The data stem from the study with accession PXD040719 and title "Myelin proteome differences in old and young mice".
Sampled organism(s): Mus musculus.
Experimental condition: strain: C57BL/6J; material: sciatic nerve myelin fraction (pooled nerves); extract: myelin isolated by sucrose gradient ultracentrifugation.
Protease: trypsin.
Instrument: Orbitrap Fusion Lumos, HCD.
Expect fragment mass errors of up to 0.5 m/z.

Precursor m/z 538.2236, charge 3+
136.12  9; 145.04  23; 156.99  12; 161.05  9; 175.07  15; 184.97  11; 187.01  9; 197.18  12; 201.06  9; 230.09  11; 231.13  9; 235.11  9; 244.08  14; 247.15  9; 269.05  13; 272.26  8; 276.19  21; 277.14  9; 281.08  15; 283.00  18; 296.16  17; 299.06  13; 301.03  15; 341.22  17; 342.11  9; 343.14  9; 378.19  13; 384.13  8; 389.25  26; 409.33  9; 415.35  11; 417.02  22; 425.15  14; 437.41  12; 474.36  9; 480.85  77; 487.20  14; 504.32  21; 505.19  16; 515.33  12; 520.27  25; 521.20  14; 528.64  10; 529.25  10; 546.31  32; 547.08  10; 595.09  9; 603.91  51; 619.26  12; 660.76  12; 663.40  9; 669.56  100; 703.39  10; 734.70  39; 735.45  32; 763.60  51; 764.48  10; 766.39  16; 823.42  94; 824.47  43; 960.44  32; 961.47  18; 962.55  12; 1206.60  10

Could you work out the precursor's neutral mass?
That works out to 1611.649 Da: (m/z − 1.00728) × 3.

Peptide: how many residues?
14 residues in total.

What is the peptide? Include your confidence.
SGMMDMHGFDDLTR, probability 99%

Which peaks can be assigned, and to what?
145.04 -> b(2)+ | 175.07 -> y(1)+ | 276.19 -> y(2)+ | 389.25 -> y(3)+ | 415.35 -> b(8)-H2O++ | 480.85 -> y(8)++ | 504.32 -> y(4)+ | 546.31 -> y(9)++ | 603.91 -> y(10)++ | 619.26 -> y(5)+ | 669.56 -> y(11)++ or b(12)++ | 734.70 -> y(12)++ | 763.60 -> y(13)++ | 766.39 -> y(6)+ | 823.42 -> y(7)+ | 824.47 -> y(7)+ 13C | 960.44 -> y(8)+ | 961.47 -> y(8)+ 13C | 1206.60 -> y(10)+

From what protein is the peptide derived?
Erythrocyte membrane protein band 4.1 like 3 (Epb41l3, A0A5F8MPE1), residues 550 to 563.

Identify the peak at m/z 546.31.
m/z 546.31 corresponds to y(9)++, i.e. the last 9 residues (MHGFDDLTR), charge 2+.

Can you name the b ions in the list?
b2.

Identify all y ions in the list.
y1, y2, y3, y4, y5, y6, y7, y8, y9, y10, y12 and y13.